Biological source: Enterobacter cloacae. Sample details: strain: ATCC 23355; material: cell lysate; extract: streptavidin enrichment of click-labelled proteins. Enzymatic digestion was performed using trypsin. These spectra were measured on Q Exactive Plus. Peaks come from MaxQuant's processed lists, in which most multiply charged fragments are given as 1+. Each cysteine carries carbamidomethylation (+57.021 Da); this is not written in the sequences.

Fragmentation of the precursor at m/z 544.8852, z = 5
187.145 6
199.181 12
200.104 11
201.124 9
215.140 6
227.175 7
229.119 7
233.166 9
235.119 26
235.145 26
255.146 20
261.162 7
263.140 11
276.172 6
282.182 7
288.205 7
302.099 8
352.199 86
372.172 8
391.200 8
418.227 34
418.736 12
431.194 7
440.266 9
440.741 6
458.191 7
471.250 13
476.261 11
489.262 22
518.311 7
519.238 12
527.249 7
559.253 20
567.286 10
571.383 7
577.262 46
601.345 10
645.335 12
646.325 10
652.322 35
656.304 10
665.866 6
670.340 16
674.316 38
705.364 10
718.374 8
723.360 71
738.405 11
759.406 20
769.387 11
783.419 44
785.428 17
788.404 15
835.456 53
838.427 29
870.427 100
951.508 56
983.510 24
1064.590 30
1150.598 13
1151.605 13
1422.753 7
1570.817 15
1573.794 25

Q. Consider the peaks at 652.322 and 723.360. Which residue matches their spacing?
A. The match is alanine (A): gap 71.038, residue mass 71.037.

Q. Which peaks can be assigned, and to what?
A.
internal-IL-CO 199.181
internal-IL 227.175
internal-LF-CO 233.166
internal-HP 235.119
y2 255.146
internal-LF 261.162
b2 276.172
internal-PAL 282.182
internal-DEG 302.099
y3 352.199
b3 391.200
y4-H2O 471.250
y4 489.262
internal-FAYH 519.238
b5-H2O 559.253
b5 577.262
y18³⁺ 645.335
a6 646.325
y5 652.322
b6-H2O 656.304
b6 674.316
y6 723.360
b7-H2O 769.387
y7 870.427
y8 983.510
y10 1151.605

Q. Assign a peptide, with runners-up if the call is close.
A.
1. FKDEGPILFVHTGGAPALFAYHPHV 0.99

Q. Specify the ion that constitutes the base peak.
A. The peak at m/z 870.427 is assigned to y7, which represents the last 7 residues (FAYHPHV), charge 1+.

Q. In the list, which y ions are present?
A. y2, y3, y4, y5, y6, y7, y8, y10 and y18.

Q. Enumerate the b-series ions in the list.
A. b2, b3, b5 and b6.